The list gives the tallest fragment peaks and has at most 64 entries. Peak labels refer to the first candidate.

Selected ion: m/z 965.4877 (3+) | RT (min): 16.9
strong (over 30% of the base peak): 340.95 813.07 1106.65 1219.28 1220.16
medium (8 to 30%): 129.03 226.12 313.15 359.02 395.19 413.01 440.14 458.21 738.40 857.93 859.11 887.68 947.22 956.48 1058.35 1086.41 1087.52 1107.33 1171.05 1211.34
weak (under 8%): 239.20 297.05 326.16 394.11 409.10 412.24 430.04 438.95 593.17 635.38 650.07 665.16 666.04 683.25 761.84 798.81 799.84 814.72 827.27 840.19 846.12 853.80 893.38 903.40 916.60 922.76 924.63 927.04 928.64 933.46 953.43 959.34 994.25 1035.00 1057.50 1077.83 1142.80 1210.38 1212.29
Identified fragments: 129.03 (y1-H2O); 226.12 (b2-H2O); 340.95 (b3-H2O); 359.02 (b3); 440.14 (b4-H2O); 458.21 (b4); 665.16 (b7-H2O); 683.25 (b7); 738.40 (y26+++); 813.07 (y29+++); 887.68 (y20++); 953.43 (b22++); 994.25 (y23++); 1058.35 (y25++); 1086.41 (y12); 1087.52 (y12 isotope); 1106.65 (y26++); 1171.05 (y28++); 1219.28 (y29++)
Assignment: ENDVPGAPGAAAAGTATASAKPGPAAATTTATK (0.90)
Mods: none | Calculated monoisotopic mass: 2893.4417 Da | Error: -0.2 ppm | Share of listed intensity explained: 56% | Bond coverage: 9 of 32 | From protein: non-specific serine/threonine protein kinase (msn, Q9W002) | Location: 870-902 | Taxon: Drosophila melanogaster

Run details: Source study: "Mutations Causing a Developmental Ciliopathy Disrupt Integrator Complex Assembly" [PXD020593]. Species in the dataset: Drosophila melanogaster and Homo sapiens. Recorded for this sample: strain: S2. Proteins were cut into peptides with trypsin. The measurements were made on Orbitrap Fusion. MS2 resolution: low (0.5 m/z tolerance).